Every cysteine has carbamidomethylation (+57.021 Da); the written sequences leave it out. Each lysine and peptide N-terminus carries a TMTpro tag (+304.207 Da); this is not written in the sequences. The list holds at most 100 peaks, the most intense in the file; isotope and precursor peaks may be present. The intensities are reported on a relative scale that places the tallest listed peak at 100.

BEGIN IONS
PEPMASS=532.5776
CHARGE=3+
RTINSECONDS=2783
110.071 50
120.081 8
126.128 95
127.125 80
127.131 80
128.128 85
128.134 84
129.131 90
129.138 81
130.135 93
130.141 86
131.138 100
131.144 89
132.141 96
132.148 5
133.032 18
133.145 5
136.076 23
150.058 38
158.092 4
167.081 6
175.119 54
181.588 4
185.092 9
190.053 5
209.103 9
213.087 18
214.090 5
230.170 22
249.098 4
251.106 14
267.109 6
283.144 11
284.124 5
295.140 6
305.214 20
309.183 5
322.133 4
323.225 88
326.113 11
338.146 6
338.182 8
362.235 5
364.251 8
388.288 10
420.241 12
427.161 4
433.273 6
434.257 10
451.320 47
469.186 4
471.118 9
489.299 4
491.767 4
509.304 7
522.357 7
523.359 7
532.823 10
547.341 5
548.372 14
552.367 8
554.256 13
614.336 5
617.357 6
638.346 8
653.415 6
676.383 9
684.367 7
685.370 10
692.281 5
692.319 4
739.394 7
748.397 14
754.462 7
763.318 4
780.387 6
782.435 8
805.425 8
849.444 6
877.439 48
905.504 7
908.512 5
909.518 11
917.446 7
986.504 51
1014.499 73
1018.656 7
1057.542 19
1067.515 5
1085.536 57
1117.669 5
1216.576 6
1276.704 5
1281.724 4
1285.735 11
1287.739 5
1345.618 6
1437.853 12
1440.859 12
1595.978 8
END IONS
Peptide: PSQMEHAMETM
P(correct): 99%
Modified residues: only the fixed ones; Elemental formula: C59[13C]7H107N15[15N]2O22S3; Calculated monoisotopic mass: 1594.7114 Da; Mass error: -0.3 ppm; Bond coverage: 9 of 10; Protein: Protein S100-A10 (S100a10, P08207); Species: Mus musculus; Observed mass: 1594.711 Da; Specificity: one end was not made by the enzyme; Residues the ladder does not order: P1-S2
Interpreted peaks: 131.138 [reporter]; 132.141 [reporter]; 126.128 [reporter]; 130.135 [reporter]; 129.131 [reporter]; 131.144 [reporter]; 130.141 [reporter]; 128.128 [reporter]; 128.134 [reporter]; 129.138 [reporter]; 127.131 [reporter]; 127.125 [reporter]; 1014.499 [b6]; 1085.536 [b7]; 986.504 [a6]; 110.071 [H immonium]; 877.439 [b5]; 150.058 [y1]; 305.214 [intact tag]; 1057.542 [a7]; 748.397 [b4]; 251.106 [y2]; 617.357 [b3]; 1216.576 [b8]; 338.146 [internal-EHA]; 849.444 [a5]; 1345.618 [b9]; 132.148 [reporter]; 133.145 [reporter]; 489.299 [b2]; 469.186 [internal-MEHA]

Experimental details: Taxonomy: Mus musculus. The sample: material: chondrocytes; extract: total protein (unenriched); fraction: 06. Protease: trypsin. Spectra were acquired on Orbitrap Fusion Lumos.